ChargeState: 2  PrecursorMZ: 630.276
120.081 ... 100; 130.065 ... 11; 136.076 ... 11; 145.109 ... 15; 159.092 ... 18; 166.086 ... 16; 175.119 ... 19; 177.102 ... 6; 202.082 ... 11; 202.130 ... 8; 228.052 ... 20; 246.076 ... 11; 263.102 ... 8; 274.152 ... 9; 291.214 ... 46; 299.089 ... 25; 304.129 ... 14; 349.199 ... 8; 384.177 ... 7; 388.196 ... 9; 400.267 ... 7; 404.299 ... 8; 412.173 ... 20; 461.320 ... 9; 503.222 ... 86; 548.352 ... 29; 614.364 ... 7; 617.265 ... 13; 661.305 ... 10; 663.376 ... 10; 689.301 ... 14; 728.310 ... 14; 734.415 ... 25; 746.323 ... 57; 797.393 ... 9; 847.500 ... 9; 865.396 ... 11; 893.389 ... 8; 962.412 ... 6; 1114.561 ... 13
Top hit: (+144.10)-ENDWGFSNF
Probability correct: 99%
Competing matches: n/a
Modifications: an iTRAQ 4-plex tag on the N-terminus
Chemical formula: C55[13C]3H74N13[15N]O18
Calculated monoisotopic mass: 1258.5377 Da
Intensity explained: 53%
Backbone bonds with an ion: 7 of 8
Protein: Ubiquitin carboxyl-terminal hydrolase 7 (Usp7, Q6A4J8)
Position in protein: 163-171
Observed mass: 1258.537 Da
Peptide ends: one end was not made by the enzyme
Interpreted peaks:
F immonium: 120.081
tag ion: 145.109
W immonium: 159.092
y_1: 166.086
internal-SN: 202.082
y_2-NH3: 263.102
b_1: 274.152
b_2: 388.196
b_3: 503.222
a_4: 661.305
b_4: 689.301
b_5-H2O: 728.310
b_5: 746.323
a_6: 865.396
b_6: 893.389
b_7-H2O: 962.412

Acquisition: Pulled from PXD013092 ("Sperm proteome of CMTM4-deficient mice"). Taxon: Mus musculus. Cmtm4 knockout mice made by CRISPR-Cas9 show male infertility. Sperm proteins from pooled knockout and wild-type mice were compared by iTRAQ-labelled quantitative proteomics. Recorded for this sample: material: sperm; itraq mix: Cmtm4 knockout and wild type. The proteins were cleaved with trypsin. The peptides were measured on Q Exactive.